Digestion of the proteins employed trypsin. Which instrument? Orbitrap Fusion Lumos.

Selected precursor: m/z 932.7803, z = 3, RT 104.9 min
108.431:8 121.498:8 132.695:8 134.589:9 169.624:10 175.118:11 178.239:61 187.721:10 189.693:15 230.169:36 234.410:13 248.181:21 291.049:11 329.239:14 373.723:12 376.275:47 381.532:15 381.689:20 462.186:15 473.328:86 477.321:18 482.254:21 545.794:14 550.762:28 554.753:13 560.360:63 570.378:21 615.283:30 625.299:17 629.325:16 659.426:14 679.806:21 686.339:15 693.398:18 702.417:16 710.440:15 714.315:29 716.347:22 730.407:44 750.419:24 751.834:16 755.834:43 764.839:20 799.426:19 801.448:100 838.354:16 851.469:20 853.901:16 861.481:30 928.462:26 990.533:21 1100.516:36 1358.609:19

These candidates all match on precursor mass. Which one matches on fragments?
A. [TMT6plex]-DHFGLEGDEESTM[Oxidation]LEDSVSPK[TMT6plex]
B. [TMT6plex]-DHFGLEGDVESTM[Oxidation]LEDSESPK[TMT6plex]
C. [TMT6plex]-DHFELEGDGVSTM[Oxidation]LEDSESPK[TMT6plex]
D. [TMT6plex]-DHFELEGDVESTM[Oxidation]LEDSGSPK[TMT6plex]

Choice A, [TMT6plex]-DHFGLEGDEESTM[Oxidation]LEDSVSPK[TMT6plex].

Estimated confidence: 99%
Peak labels: 376.275 [y1] | 473.328 [y2] | 560.360 [y3] | 659.426 [y4] | 861.481 [y6] | 990.533 [y7] | 482.254 [b2] | 629.325 [b3] | 686.339 [b4] | 799.426 [b5] | 928.462 [b6] | 1100.516 [b8] | 550.762 [b8++] | 615.283 [b9++] | 1358.609 [b10] | 679.806 [b10++] | 714.315 [b11-H2O++] | 764.839 [b12-H2O++] | 838.354 [b13-H2O++] | 230.169 [cleaved tag]